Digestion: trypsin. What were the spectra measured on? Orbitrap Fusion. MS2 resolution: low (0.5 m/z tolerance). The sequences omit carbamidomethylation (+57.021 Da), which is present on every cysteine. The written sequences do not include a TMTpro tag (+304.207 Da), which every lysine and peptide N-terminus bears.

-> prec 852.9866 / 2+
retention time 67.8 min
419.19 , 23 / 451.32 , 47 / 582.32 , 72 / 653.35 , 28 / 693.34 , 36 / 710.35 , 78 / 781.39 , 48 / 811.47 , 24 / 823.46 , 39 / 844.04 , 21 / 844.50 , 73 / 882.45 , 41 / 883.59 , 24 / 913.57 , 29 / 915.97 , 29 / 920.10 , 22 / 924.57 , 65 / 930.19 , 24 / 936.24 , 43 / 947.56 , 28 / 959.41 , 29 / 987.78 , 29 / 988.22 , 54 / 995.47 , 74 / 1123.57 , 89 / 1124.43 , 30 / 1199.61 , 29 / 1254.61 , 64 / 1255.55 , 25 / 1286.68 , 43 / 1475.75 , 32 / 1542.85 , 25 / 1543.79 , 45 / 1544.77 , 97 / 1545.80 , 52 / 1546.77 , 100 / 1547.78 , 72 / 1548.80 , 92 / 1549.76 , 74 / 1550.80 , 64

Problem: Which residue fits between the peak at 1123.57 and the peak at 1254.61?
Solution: The two peaks differ by 131.04; this matches methionine (M), residue mass 131.04.

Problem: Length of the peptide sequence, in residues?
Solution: 9 amino acid residues.

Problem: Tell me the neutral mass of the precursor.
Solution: First m/z − 1.00728, then × 2: 1703.959 Da.

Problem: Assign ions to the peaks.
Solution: [(451.32, "y1"), (582.32, "y2"), (710.35, "y3"), (823.46, "y4"), (924.57, "y5"), (1199.61, "y7"), (1286.68, "y8"), (419.19, "b1"), (653.35, "b3"), (781.39, "b4"), (882.45, "b5"), (995.47, "b6"), (1123.57, "b7"), (1254.61, "b8"), (693.34, "y3-NH3"), (844.04, "p-H2O²⁺"), (883.59, "b5 13C"), (1124.43, "b7 13C"), (1255.55, "b8 13C")]

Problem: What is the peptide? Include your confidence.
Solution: NSFQTLQMK
Reliability: high

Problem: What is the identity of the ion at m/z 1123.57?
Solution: The peak at m/z 1123.57 is b7: the first 7 residues (NSFQTLQ), charge 1+.

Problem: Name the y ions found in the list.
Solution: y1, y2, y3, y4, y5, y7 and y8.

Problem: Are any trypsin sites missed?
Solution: No, none.